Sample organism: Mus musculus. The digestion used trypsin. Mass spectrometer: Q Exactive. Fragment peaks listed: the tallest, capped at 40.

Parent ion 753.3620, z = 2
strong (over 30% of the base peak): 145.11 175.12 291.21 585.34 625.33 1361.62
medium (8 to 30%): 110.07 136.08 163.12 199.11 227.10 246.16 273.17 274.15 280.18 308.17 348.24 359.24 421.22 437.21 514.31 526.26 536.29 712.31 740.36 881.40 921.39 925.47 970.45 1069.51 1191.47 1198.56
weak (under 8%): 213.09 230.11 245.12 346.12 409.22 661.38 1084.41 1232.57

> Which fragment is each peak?
175.12: y1
526.26: y4
625.33: y5
740.36: y6
970.45: y8
1069.51: y9
1198.56: y10
308.17: b1
437.21: b2
536.29: b3
881.40: b6
245.12: y2-NH3
280.18: a1
409.22: a2
346.12: internal-TED
136.08: immonium Y
145.11: tag ion

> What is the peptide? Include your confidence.
  [iTRAQ4plex]-YEVTEDVYTSR, probability 0.99

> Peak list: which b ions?
b1, b2, b3 and b6.

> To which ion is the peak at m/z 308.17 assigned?
m/z 308.17: b1, the first residue (Y), charge 1+.

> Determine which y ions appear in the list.
y1, y4, y5, y6, y8, y9 and y10.